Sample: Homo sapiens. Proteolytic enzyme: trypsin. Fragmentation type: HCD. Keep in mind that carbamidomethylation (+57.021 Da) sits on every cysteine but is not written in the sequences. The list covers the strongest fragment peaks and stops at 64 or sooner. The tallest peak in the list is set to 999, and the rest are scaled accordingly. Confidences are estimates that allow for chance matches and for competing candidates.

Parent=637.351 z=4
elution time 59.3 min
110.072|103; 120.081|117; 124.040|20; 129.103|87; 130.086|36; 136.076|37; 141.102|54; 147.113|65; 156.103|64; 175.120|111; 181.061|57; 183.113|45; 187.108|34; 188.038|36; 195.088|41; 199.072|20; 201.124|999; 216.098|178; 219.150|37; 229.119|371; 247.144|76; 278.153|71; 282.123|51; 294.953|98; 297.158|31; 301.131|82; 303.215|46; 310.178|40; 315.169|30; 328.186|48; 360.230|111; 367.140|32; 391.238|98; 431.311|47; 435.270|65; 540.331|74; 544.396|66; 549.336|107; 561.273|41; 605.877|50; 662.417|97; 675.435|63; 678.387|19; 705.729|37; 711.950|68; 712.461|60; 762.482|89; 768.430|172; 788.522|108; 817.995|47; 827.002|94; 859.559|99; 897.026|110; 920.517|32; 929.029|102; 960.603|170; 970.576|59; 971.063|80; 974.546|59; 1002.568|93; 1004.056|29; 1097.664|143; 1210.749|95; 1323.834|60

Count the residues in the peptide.
Length: 22 residues.

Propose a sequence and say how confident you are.
DIVSQFGM(+15.99)ETVILHTALMLKKR
Conf.: 0.99
Also possible: nothing close

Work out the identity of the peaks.
H immonium 110.072 | F immonium 120.081 | y1+ 175.120 | VS internal 187.108 | a2+ 201.124 | SQ internal 216.098 | b2+ 229.119 | VSQ-H2O internal 297.158 | y2+ 303.215 | b3-H2O+ 310.178 | VSQ internal 315.169 | b3+ 328.186 | y3+ 431.311 | y9-H2O++ 540.331 | y4+ 544.396 | y9++ 549.336 | y10++ 605.877 | y11++ 662.417 | y5+ 675.435 | y12++ 711.950 | y13++ 762.482 | y6+ 788.522 | y14-H2O++ 817.995 | y14++ 827.002 | y7+ 859.559 | y16-CH4SO++ 897.026 | y16-NH3++ 920.517 | y16++ 929.029 | y8+ 960.603 | y17++ 1002.568 | y9+ 1097.664 | y10+ 1210.749 | y11+ 1323.834